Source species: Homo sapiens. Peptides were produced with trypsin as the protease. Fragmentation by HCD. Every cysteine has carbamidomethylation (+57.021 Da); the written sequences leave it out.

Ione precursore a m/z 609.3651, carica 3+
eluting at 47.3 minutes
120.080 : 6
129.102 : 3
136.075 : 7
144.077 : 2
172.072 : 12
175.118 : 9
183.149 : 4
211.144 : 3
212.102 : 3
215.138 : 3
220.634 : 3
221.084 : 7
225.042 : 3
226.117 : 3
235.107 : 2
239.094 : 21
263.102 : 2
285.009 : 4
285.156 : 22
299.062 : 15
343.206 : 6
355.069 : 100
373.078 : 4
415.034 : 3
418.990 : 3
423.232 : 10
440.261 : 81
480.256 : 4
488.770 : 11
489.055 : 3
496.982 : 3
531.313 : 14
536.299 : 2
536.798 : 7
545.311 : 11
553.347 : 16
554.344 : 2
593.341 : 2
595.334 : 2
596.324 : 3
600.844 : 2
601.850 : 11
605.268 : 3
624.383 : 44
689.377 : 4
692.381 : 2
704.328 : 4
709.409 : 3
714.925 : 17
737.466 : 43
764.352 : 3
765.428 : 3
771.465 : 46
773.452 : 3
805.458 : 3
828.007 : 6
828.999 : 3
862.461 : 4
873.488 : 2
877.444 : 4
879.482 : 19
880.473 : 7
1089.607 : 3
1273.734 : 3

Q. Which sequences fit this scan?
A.
#1 NGLLNRPNPLLALPPAR [very high, 99%]

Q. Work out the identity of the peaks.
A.
- a2, 144.077
- b2, 172.072
- y1, 175.118
- int(PL-CO), 183.149
- int(PL), 211.144
- int(PN), 212.102
- y4^2+, 220.634
- b3, 285.156
- y3, 343.206
- y4-NH3, 423.232
- y4, 440.261
- b9-NH3^2+, 480.256
- b9^2+, 488.770
- b10-H2O^2+, 536.299
- b10-NH3^2+, 536.798
- b10^2+, 545.311
- y5, 553.347
- b11-NH3^2+, 593.341
- b11^2+, 601.850
- y6, 624.383
- y13^2+, 714.925
- y7, 737.466
- b7, 765.428
- y14^2+, 771.465
- y15^2+, 828.007
- b8-NH3, 862.461
- b8, 879.482
- b10, 1089.607
- b12, 1273.734

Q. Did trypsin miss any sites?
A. No site was missed.

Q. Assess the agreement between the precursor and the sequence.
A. Calculated m/z 609.3635 implies an error of +2.6 ppm.